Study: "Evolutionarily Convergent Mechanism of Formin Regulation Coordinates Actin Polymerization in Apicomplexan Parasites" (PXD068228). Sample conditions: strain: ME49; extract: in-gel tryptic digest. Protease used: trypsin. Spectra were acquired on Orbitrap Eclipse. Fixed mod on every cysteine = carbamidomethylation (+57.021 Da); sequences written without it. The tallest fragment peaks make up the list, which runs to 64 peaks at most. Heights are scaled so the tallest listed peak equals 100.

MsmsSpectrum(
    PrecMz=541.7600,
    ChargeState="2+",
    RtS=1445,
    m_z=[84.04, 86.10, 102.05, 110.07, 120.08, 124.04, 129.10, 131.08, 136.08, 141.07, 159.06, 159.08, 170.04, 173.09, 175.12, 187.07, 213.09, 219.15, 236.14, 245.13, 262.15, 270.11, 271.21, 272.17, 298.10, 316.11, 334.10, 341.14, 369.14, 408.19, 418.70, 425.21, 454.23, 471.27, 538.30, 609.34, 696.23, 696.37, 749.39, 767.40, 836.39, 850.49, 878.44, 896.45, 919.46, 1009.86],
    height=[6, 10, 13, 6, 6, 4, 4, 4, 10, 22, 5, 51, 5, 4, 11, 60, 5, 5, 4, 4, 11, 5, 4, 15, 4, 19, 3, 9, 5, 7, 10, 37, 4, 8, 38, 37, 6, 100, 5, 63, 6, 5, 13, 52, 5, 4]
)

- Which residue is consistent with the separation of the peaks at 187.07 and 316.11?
  The gap is 129.04, which matches glutamate (E), residue mass 129.04.

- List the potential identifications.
  GEEASALYSR [high]

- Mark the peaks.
    84.04 immonium E-H2O
  86.10 immonium L/I
  102.05 immonium E
  136.08 immonium Y
  159.08 a2+
  175.12 y1+
  187.07 b2+
  245.13 y2-NH3+
  262.15 y2+
  298.10 b3-H2O+
  316.11 b3+
  369.14 b4-H2O+
  408.19 y3-NH3+
  425.21 y3+
  538.30 y4+
  609.34 y5+
  696.37 y6+
  749.39 y7-H2O+
  767.40 y7+
  878.44 y8-H2O+
  896.45 y8+